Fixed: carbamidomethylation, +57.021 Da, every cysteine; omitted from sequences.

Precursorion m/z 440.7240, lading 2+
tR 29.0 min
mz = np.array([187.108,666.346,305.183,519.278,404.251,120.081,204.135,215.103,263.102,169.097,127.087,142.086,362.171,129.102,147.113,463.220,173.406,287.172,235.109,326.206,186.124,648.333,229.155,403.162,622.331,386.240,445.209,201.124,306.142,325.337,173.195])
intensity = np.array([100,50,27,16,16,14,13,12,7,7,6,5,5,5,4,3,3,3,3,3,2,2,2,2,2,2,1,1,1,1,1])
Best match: DVFDVTGK
Match confidence: secure
PTMs: none; Formula: C39H61N9O14; Error: -0.4 ppm; Share of listed intensity explained: 89%; Bonds covered: 6 of 7; Specificity: one end was not made by the enzyme
Assignments: 187.11: a2, 666.35: y6, 305.18: y3, 519.28: y5, 404.25: y4, 120.08: immonium F, 204.14: y2, 215.10: b2, 263.10: int(FD), 362.17: b3, 129.10: y1-H2O, 147.11: y1, 463.22: int(FDVT), 287.17: y3-H2O, 235.11: int(FD-CO), 186.12: y2-H2O, 648.33: y6-H2O, 386.24: y4-H2O, 201.12: int(VT)

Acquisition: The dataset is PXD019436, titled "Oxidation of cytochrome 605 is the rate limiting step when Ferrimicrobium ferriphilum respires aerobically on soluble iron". Species: Ferrimicrobium acidiphilum DSM 19497. Sample details: strain: DSM 19497; material: cells. enzyme=trypsin. The fragmentation method was HCD, and the measurements were made on Orbitrap Fusion.